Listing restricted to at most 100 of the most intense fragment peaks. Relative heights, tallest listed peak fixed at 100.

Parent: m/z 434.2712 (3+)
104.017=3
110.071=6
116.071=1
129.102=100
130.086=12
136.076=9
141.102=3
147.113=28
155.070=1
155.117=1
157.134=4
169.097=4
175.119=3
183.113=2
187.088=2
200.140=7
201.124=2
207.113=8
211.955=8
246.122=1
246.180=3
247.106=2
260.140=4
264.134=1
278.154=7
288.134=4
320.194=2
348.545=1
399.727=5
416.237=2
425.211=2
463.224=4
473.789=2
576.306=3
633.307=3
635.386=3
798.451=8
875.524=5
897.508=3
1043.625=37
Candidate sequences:
* KKILVDMINVK	fairly high
Elemental formula: C59H109N15O15S
Calculated monoisotopic mass: 1299.7948 Da
Error: -2.3 ppm
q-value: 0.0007
Taxon: Bacillus subtilis
Ions assigned:
* 129.102 = b2++
* 147.113 = y1
* 130.086 = y1-NH3
* 246.180 = y2

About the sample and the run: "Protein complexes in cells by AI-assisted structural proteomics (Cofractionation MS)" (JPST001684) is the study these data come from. Organism of origin: Bacillus subtilis subsp. subtilis str. 168. Recorded for this sample: strain: 168. Proteolytic enzyme: trypsin. The instrument in this experiment was Q Exactive.